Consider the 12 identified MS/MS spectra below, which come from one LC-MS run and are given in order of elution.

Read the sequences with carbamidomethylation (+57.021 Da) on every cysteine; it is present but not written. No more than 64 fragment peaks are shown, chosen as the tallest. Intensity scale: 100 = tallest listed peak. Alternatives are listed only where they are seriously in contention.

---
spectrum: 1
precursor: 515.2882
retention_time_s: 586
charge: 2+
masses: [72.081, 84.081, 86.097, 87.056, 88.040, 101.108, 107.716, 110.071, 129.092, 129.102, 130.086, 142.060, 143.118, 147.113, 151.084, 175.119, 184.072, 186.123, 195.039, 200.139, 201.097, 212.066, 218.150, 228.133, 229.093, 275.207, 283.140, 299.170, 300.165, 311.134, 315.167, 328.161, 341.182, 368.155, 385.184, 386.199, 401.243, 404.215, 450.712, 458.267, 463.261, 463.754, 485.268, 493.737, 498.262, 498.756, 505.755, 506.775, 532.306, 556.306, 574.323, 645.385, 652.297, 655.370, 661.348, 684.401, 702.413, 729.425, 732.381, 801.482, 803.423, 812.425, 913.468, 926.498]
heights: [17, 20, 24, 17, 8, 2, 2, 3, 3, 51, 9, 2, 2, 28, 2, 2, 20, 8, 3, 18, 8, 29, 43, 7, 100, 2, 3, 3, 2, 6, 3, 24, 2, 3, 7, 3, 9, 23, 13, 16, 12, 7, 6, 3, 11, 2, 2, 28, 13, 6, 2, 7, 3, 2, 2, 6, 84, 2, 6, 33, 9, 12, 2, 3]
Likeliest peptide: NNVGIKGEAK
Assignment confidence: secure, 99%
Lower-ranked matches: none in contention
Mass error: +0.4 ppm | Share of listed intensity explained: 81% | Bonds covered: 8 of 9 | Protein match: Apolipophorins (100120378, A0A7M7G5E8) | Organism: Nasonia vitripennis | Precursor neutral mass: 1028.562 Da
Peak labels: 229.093 b2; 702.413 y7; 129.102 y1-H2O; 218.150 y2; 801.482 y8; 212.066 b2-NH3; 506.775 precursor-NH3++; 147.113 y1; 86.097 imm(L/I); 328.161 b3; 404.215 y4; 84.081 imm(K-NH3); 200.139 y2-H2O; 72.081 imm(V); 87.056 a1; 458.267 y9++; 532.306 y5; 812.425 b8; 498.262 b5; 401.243 y8++; 130.086 y1-NH3; 201.097 a2; 186.123 KG internal; 385.184 b4; 684.401 y7-H2O; 311.134 b3-NH3; 368.155 b4-NH3; 315.167 KGE internal; 386.199 y4-H2O; 300.165 a3; 101.108 imm(K)
Likely interfering peptide: NLAASSPDKK [z=2] - 228.133 b2; 275.207 y2; 299.170 b3; 574.323 y5; 661.348 y6; 803.423 y8

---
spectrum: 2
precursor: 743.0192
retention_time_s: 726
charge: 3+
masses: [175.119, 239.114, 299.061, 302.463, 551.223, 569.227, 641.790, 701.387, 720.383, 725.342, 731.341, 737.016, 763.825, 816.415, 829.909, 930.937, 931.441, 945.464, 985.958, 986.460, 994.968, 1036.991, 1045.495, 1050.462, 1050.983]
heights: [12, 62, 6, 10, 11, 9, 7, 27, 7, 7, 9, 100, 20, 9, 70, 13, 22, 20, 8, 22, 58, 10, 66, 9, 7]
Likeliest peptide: HTQSDNRNNSKEDVALNER
Assignment confidence: probable, 90%
Lower-ranked matches: none in contention
Mass error: -0.7 ppm | Share of listed intensity explained: 91% | Bonds covered: 8 of 18 | Protein match: Protein lingerer (100118888, A0A7M7TD13) | Organism: Nasonia vitripennis | Precursor neutral mass: 2226.036 Da
Peak labels: 737.016 precursor-H2O+++; 829.909 y14++; 1045.495 y18++; 239.114 b2; 994.968 y17++; 701.387 y6; 986.460 y17-NH3++; 931.441 y16++ 13C; 945.464 y8; 763.825 b13++; 930.937 y16++; 175.119 y1; 551.223 b5-H2O; 1036.991 y18-NH3++; 816.415 y7; 569.227 b5; 985.958 y17-H2O++; 641.790 b11++

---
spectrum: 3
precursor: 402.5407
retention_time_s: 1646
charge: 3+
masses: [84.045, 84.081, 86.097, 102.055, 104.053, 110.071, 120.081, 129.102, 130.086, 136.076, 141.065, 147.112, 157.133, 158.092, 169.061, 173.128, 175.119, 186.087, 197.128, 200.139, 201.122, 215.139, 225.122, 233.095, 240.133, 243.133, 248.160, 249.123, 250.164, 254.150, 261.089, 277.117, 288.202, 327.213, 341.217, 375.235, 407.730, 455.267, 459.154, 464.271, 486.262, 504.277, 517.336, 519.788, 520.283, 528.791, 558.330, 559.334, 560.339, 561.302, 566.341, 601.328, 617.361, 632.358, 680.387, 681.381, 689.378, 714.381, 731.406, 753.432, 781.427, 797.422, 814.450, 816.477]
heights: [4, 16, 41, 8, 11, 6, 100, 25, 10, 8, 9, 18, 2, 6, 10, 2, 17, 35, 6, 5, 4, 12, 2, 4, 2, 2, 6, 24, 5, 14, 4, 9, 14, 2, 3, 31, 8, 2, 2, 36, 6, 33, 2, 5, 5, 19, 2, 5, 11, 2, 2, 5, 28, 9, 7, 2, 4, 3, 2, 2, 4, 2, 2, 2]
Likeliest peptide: MEEAIDEKIK
Assignment confidence: secure, 99%
Lower-ranked matches: none in contention
Mass error: -0.6 ppm | Share of listed intensity explained: 23% | Bonds covered: 5 of 9 | Protein match: Delta-aminolevulinic acid dehydratase (100120866, A0A7M7G5S9) | Organism: Nasonia vitripennis | Precursor neutral mass: 1204.600 Da
Peak labels: 86.097 imm(L/I); 129.102 y1-H2O; 147.112 y1; 84.081 imm(K-NH3); 104.053 imm(M); 130.086 y1-NH3; 632.358 y5; 102.055 imm(E); 250.164 y4-H2O++; 233.095 a2; 84.045 imm(E-H2O); 261.089 b2; 517.336 y4; 816.477 y7

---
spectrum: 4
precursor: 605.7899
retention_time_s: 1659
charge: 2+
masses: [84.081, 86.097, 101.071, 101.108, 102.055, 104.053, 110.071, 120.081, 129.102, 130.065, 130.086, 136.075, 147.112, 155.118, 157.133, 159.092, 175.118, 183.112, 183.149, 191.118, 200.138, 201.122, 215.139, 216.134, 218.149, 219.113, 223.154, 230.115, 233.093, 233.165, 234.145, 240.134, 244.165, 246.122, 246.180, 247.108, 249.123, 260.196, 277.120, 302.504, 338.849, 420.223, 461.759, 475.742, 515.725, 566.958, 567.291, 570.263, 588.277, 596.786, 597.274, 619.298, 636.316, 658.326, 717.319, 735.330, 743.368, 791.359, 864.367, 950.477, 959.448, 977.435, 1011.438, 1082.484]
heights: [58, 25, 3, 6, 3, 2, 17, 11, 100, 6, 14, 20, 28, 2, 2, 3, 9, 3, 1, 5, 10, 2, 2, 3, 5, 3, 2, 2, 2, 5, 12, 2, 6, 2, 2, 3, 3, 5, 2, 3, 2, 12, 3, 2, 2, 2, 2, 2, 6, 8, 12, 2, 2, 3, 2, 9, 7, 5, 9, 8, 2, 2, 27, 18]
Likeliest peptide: KAFEEGEWSK
Assignment confidence: secure, 99%
Lower-ranked matches: none in contention
Mass error: -1.1 ppm | Share of listed intensity explained: 66% | Bonds covered: 7 of 9 | Protein match: 10-formyltetrahydrofolate dehydrogenase (100119020, A0A7M7G7T3) | Organism: Nasonia vitripennis | Precursor neutral mass: 1209.565 Da
Peak labels: 129.102 y1-H2O; 84.081 imm(K-NH3); 147.112 y1; 1011.438 y8; 1082.484 y9; 130.086 y1-NH3; 234.145 y2; 597.274 precursor-NH3++; 420.223 y3; 120.081 imm(F); 200.138 b2; 735.330 y6; 864.367 y7; 596.786 precursor-H2O++; 101.108 a1; 791.359 b7; 183.112 b2-NH3; 102.055 imm(E); 216.134 y2-H2O; 159.092 imm(W); 977.435 b8; 717.319 y6-H2O

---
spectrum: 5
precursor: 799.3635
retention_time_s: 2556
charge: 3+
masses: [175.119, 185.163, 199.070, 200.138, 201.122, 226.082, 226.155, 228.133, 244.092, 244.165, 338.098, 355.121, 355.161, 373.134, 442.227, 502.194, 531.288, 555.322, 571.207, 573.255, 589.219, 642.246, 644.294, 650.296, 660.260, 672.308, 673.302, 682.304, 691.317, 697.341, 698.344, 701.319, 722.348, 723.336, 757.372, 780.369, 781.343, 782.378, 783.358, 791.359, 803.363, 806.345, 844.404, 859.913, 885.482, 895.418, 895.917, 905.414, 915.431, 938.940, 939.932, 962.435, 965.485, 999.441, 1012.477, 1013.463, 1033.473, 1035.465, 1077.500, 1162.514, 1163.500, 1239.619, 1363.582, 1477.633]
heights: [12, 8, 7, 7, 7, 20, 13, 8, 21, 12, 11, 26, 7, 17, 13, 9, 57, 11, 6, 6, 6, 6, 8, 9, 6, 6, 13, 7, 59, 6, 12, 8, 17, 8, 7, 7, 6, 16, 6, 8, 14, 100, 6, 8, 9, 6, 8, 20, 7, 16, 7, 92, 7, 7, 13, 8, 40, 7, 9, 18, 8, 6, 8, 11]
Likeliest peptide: ENEFSALKNSNEAGVDCPSTAR
Assignment confidence: secure, 99%
Lower-ranked matches: none in contention
Mass error: -1.0 ppm | Share of listed intensity explained: 67% | Bonds covered: 16 of 21 | Protein match: UDP-N-acetylglucosamine diphosphorylase (100118725, A0A7M7G7M0) | Organism: Nasonia vitripennis | Precursor neutral mass: 2395.069 Da
Peak labels: 806.345 y7; 962.435 y9; 691.317 y6; 531.288 y5; 1033.473 y10; 355.121 b3-H2O; 244.092 b2; 226.082 b2-H2O; 905.414 y8; 1162.514 y11; 373.134 b3; 938.940 y18++; 803.363 y15++; 673.302 y6-H2O; 1012.477 y19++; 175.119 y1; 1477.633 y14; 502.194 b4-H2O; 859.913 y16++; 228.133 AGV internal; 791.359 b7; 1363.582 y13; 895.917 y17++ 13C; 682.304 b12++; 895.418 y17++; 589.219 b5-H2O; 660.260 b6-H2O

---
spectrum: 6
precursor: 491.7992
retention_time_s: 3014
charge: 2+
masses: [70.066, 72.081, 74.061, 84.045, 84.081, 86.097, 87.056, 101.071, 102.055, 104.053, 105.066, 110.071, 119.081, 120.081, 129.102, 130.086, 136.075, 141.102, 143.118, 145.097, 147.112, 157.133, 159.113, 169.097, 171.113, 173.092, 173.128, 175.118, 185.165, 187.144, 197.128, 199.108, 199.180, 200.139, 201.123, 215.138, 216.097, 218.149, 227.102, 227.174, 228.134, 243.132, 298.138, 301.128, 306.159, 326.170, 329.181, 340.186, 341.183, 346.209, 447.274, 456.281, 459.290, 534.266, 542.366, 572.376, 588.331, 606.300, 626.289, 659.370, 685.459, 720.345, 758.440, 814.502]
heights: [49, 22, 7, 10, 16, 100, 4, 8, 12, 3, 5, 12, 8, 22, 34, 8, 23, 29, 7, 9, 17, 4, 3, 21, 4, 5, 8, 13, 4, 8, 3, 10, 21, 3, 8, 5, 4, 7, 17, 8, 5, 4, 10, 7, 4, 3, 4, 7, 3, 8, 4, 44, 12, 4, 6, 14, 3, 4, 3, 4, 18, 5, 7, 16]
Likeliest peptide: APELLLQAK
Assignment confidence: secure, 99%
Lower-ranked matches: none in contention
Mass error: -2.1 ppm | Share of listed intensity explained: 69% | Bonds covered: 8 of 8 | Protein match: Cyclin-dependent kinase 10 (100113820, A0A7M6UV16) | Organism: Nasonia vitripennis | Precursor neutral mass: 981.584 Da
Peak labels: 86.097 imm(L/I); 70.066 imm(P); 456.281 y8++; 129.102 y1-H2O; 141.102 a2; 199.180 LL-CO internal; 169.097 b2; 685.459 y6; 227.102 PE internal; 147.112 y1; 84.081 imm(K-NH3); 814.502 y7; 572.376 y5; 102.055 imm(E); 459.290 y4; 298.138 b3; 199.108 PE-CO internal; 84.045 imm(E-H2O); 130.086 y1-NH3; 101.071 imm(Q); 227.174 LL internal; 201.123 y2-NH3; 346.209 y3; 340.186 PEL internal; 218.149 y2; 215.138 EL-CO internal; 447.274 y8-H2O++; 243.132 EL internal; 329.181 y3-NH3; 200.139 y2-H2O

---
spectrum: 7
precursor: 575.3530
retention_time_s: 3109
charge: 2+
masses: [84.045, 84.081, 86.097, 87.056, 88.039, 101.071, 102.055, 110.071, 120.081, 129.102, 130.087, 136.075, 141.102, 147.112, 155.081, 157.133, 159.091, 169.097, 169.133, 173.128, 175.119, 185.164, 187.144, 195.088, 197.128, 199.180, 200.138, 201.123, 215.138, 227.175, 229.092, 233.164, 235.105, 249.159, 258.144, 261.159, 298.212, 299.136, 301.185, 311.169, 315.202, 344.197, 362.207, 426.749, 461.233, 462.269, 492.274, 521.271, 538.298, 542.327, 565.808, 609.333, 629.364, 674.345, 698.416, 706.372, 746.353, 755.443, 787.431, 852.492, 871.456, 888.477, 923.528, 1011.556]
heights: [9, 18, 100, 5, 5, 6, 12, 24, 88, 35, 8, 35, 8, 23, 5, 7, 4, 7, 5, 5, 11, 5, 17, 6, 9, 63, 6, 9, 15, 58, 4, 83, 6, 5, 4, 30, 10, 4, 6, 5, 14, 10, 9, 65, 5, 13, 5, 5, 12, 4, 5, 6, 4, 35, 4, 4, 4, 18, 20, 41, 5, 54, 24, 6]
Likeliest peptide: IIAPGGVNLPAK
Assignment confidence: secure, 99%
Lower-ranked matches: none in contention
Mass error: -0.3 ppm | Share of listed intensity explained: 47% | Bonds covered: 7 of 11 | Precursor neutral mass: 1148.691 Da
Peak labels: 86.097 imm(L/I); 426.749 y9++; 199.180 a2; 227.175 b2; 852.492 y9; 129.102 y1-H2O; 923.528 y10; 147.112 y1; 84.081 imm(K-NH3); 755.443 y8; 315.202 y3; 462.269 y10++; 538.298 PGGVNL internal; 298.212 b3; 201.123 y2-NH3; 130.087 y1-NH3; 200.138 y2-H2O; 87.056 imm(N); 311.169 PGGV internal; 698.416 y7; 542.327 y5
Likely interfering peptide: FLTLVNNAEK [z=2] - 261.159 b2; 362.207 b3; 461.233 y4; 674.345 y6; 787.431 y7; 888.477 y8

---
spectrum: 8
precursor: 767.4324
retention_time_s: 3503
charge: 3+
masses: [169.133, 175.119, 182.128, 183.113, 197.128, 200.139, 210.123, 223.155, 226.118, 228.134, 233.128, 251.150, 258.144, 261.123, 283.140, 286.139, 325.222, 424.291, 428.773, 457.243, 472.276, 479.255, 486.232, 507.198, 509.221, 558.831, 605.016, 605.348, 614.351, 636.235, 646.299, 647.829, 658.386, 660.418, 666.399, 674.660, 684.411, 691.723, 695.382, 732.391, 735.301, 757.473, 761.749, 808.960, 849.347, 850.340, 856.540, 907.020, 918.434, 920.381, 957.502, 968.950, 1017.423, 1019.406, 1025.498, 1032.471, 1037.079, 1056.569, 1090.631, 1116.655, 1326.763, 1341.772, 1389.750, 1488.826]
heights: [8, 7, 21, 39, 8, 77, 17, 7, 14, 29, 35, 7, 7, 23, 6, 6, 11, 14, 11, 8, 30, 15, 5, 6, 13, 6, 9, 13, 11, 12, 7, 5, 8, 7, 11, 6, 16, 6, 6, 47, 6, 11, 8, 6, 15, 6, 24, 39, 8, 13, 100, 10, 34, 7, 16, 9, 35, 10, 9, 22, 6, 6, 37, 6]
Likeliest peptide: QVPYPVKVPVHVPQPYPVEK
Assignment confidence: probable, 90%
Lower-ranked matches: none in contention
Mass error: +1.1 ppm | Share of listed intensity explained: 62% | Bonds covered: 9 of 19 | Protein match: Uncharacterized protein (100120344, A0A7M6UMG7) | Organism: Nasonia vitripennis | Precursor neutral mass: 2299.275 Da
Peak labels: 957.502 y8; 200.139 a2; 732.391 y6; 907.020 y16++; 1389.750 y12; 1037.079 y18++; 233.128 PY-CO internal; 472.276 y4; 228.134 b2; 261.123 PY internal; 210.123 b2-H2O; 684.411 PYPVKV internal; 479.255 y8++; 226.118 PQ internal; 424.291 PVKV internal; 614.351 b11-NH3++; 325.222 PVK internal; 1056.569 y9; 1090.631 b10-NH3; 169.133 VP-CO internal; 197.128 VP internal; 457.243 VPYP internal; 761.749 precursor-NH3+++; 258.144 y2-H2O; 808.960 y14++; 695.382 y12++; 1488.826 y13; 691.723 y18+++; 1326.763 b12-NH3; 486.232 PQPY internal

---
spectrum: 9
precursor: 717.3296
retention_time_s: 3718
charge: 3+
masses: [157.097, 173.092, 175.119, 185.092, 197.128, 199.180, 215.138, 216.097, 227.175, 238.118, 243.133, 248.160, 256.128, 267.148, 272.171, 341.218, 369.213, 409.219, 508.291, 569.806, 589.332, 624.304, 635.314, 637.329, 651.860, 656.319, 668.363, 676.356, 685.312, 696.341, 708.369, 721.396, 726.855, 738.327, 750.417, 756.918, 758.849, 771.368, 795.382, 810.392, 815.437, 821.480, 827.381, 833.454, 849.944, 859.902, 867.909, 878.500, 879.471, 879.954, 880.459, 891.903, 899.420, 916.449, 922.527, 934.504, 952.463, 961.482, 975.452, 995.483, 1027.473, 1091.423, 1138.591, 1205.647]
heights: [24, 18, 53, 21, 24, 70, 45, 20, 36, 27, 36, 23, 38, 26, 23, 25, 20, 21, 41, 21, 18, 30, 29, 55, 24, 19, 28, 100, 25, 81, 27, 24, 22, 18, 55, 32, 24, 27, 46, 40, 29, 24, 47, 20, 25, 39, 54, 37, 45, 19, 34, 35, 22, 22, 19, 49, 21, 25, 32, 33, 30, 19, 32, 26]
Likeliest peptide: EASQDCFDRYPLYLSGTK
Assignment confidence: probable, 90%
Lower-ranked matches: none in contention
Mass error: -5.4 ppm | Share of listed intensity explained: 12% | Bonds covered: 6 of 17 | Protein match: Chitin-binding type-4 domain-containing protein (100118714, A0A7M7G4A4) | Organism: Nasonia vitripennis | Precursor neutral mass: 2148.967 Da
Peak labels: 867.909 y14++; 810.392 y13++; 878.500 y8; 975.452 y16++; 668.363 y6; 248.160 y2; 1091.423 b9-H2O; 173.092 a2
Likely interfering peptide: DGPKPEFQENQEIEVFSR [z=3] - 175.119 y1; 409.219 y3; 637.329 y5; 750.417 y6; 771.368 b7; 899.420 b8

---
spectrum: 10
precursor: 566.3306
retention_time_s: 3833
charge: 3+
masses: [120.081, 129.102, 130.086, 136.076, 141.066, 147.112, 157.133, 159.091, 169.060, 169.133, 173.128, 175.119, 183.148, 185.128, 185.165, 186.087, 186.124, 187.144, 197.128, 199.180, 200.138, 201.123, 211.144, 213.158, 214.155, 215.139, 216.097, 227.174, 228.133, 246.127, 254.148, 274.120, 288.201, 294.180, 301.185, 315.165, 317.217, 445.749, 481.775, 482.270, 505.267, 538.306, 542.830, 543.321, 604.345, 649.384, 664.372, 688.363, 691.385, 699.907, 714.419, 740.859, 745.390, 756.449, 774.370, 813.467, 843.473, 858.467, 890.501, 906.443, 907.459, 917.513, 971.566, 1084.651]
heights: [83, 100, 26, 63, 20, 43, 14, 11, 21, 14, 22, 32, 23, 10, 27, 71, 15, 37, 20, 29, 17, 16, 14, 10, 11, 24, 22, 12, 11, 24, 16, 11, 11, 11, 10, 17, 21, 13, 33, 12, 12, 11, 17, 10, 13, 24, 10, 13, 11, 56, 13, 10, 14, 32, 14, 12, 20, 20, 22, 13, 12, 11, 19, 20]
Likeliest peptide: ANITNVLKEHFIGLK
Assignment confidence: secure, 99%
Lower-ranked matches: none in contention
Mass error: +1.6 ppm | Share of listed intensity explained: 41% | Bonds covered: 9 of 14 | Precursor neutral mass: 1695.970 Da
Peak labels: 129.102 y1-H2O; 120.081 imm(F); 186.087 b2; 699.907 y12++; 147.112 y1; 756.449 y13++; 130.086 y1-NH3; 649.384 y11++; 169.060 b2-NH3; 317.217 y3; 843.473 y7; 1084.651 y9; 971.566 y8; 315.165 TNV internal; 542.830 y9++; 813.467 y14++

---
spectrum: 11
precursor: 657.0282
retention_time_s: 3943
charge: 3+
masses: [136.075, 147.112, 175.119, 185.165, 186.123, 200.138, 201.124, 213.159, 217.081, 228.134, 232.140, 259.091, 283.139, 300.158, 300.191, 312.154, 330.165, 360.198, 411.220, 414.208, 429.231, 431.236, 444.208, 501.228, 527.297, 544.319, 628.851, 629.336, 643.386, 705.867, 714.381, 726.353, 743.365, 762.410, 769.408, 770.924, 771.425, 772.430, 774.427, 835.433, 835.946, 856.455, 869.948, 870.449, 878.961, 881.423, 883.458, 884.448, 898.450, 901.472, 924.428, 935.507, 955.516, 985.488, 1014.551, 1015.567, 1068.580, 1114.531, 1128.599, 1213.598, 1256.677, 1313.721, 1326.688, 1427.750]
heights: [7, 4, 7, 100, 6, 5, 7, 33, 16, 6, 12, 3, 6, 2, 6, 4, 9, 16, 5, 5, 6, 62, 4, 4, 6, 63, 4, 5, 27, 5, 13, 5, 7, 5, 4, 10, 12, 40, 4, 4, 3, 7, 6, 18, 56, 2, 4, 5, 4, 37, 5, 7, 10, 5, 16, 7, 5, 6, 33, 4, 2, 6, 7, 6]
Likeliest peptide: VISELNGKNIEEVIAQGR
Assignment confidence: secure, 99%
Lower-ranked matches: none in contention
Mass error: -0.6 ppm | Share of listed intensity explained: 87% | Bonds covered: 17 of 17 | Protein match: Large ribosomal subunit protein P2 (100118234, A0A7M7R037) | Organism: Nasonia vitripennis | Precursor neutral mass: 1968.063 Da
Peak labels: 185.165 a2; 544.319 y5; 431.236 y4; 878.961 y16++; 772.430 y7; 901.472 y8; 213.159 b2; 1128.599 y10; 643.386 y6; 870.449 y16-NH3++; 360.198 y3; 1014.551 y9; 217.081 SE internal; 714.381 y13++; 771.425 y14++ 13C; 232.140 y2; 955.516 b9; 770.924 y14++; 330.165 ISE internal; 175.119 y1; 201.124 IS internal; 935.507 y17++; 1326.688 b12; 228.134 LN internal; 1313.721 y12; 527.297 y5-NH3; 429.231 b4; 869.948 y16-H2O++; 186.123 GK internal; 1427.750 y13; 300.191 b3; 411.220 b4-H2O; 762.410 y14-NH3++; 414.208 y4-NH3; 200.138 LN-CO internal; 884.448 y8-NH3; 705.867 y13-NH3++; 628.851 y11++; 312.154 ISE-H2O internal; 883.458 y8-H2O; 444.208 SELN internal; 259.091 EE internal

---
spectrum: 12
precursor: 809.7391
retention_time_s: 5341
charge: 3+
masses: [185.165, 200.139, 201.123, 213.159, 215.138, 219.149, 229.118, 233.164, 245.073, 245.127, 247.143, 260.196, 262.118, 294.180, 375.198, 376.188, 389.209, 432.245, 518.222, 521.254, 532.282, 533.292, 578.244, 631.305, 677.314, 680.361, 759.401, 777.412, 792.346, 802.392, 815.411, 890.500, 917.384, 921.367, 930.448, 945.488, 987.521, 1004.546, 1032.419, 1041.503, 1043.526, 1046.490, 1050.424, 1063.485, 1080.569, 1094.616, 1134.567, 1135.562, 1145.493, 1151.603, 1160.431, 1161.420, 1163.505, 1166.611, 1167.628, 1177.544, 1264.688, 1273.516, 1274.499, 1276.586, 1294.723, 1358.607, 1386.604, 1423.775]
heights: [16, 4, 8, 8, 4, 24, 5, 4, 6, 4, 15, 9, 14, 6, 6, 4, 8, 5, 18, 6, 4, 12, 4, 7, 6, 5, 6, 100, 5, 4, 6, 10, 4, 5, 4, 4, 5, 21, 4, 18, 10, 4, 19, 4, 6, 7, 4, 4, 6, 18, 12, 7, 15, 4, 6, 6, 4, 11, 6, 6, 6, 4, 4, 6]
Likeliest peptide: FVESDVDEELLFNIPFTGDIK
Assignment confidence: secure, 99%
Lower-ranked matches: none in contention
Mass error: +2.5 ppm | Share of listed intensity explained: 64% | Bonds covered: 15 of 20 | Protein match: PITH domain-containing protein (A0A7M7QQ03) | Organism: Nasonia vitripennis | Precursor neutral mass: 2426.195 Da
Peak labels: 777.412 y7; 219.149 a2; 1004.546 y9; 1050.424 b9; 518.222 PFTGD internal; 1151.603 y10; 1163.505 b10; 247.143 b2; 262.118 FN internal; 533.292 y5; 890.500 y8; 260.196 y2; 201.123 VE-CO internal; 389.209 y7++; 631.305 PFTGDI internal; 1276.586 b11; 1145.493 b10-H2O; 759.401 y7-H2O; 677.314 b6; 432.245 y4; 680.361 y6; 987.521 y9-NH3; 229.118 VE internal; 792.346 b7; 1135.562 y10-NH3 13C; 1032.419 b9-H2O; 1134.567 y10-NH3; 376.188 b3; 1264.688 y11; 578.244 b5; 245.127 PF internal

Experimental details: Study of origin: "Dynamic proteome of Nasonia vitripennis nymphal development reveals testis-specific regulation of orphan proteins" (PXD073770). In terms of species, the sample is from Nasonia vitripennis. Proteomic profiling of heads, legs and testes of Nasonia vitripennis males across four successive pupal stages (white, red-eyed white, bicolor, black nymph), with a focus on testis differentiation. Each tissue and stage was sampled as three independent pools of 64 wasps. Proteins were digested with trypsin. The instrument used was Q Exactive HF.